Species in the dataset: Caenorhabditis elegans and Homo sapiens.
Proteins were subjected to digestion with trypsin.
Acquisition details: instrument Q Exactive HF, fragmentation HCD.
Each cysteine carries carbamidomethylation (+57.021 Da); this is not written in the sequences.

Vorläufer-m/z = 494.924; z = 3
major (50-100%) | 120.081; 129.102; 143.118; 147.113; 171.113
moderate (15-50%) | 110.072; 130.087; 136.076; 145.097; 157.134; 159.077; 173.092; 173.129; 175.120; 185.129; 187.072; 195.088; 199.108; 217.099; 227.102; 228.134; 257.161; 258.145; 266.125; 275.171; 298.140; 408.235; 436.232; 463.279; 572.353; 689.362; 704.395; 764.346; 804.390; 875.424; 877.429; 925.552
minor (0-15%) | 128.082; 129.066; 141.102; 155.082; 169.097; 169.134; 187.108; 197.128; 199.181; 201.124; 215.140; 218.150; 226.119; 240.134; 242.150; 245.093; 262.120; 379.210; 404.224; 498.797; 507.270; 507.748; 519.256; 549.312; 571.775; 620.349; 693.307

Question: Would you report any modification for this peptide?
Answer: No.

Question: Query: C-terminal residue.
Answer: Lysine, i.e. K.

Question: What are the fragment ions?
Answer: y(1) = 147.113; y(2) = 275.171; y(6) = 693.307; y(7) = 764.346; y(8) = 877.429; y(9)++ = 507.748; y(11)++ = 571.775; b(2) = 171.113; b(3) = 228.134; y(1)-H2O = 129.102; y(1)-NH3 = 130.087; y(2)-H2O = 257.161; y(2)-NH3 = 258.145; a(2) = 143.118; internal-AGI = 242.150; internal-AGH = 266.125; internal-IAGH = 379.210; Imm-H = 110.072

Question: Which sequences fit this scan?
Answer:
1. VAGIAGHIASTDDQK (prob. 0.99)

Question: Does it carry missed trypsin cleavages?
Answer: No site was missed.